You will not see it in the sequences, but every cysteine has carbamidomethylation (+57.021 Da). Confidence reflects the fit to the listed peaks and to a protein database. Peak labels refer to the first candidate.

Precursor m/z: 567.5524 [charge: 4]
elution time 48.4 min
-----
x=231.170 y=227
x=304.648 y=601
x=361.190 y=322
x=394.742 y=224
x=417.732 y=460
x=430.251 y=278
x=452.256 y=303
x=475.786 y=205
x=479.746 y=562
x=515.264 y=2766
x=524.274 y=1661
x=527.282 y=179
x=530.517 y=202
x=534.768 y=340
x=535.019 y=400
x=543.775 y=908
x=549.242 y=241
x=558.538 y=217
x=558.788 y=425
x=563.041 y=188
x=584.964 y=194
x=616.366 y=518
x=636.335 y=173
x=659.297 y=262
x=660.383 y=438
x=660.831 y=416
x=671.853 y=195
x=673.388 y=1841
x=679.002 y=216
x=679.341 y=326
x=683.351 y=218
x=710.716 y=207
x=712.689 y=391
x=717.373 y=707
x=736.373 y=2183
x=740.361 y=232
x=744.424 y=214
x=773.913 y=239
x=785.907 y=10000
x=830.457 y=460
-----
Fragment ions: 660.383 y5 | 394.742 y6 2+ | 452.256 y7 2+ | 660.831 y11 2+ | 717.373 y12 2+ | 773.913 y13 2+ | 830.457 y14 2+ | 710.716 y18 3+ | 304.648 b5 2+ | 361.190 b6 2+ | 417.732 b7 2+ | 740.361 b13 2+
Possible sequences:
1. HARQDLIISNSEDKSIRVW | high, 90%
Mods: none | Calculated monoisotopic mass: 2266.1818 Da | Matched intensity: 15% | Bond coverage: 8 of 18 | Protein: Coatomer subunit alpha (CHLRE_13g565850v5, A0A2K3CZA0) | Location: 258-276 | Taxon: Chlamydomonas reinhardtii | Measured neutral mass: 2266.180 Da | Order taken from the database: A2-D5, S9-E12, S15-W19

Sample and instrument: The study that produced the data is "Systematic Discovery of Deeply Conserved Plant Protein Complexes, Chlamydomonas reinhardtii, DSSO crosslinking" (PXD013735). The sample was prepared from Chlamydomonas reinhardtii. The sample: run type: fraction series; strain: UTEX 90; material: whole-cell native extract; treatment: DSSO crosslinking (0.5 mM, 1 hour); extract: size exclusion chromatography fraction of native extract; fraction: SEC fraction 15. The peptides come from proteins digested with chymotrypsin. MS instrument: Orbitrap Fusion Lumos | fragmentation: CID.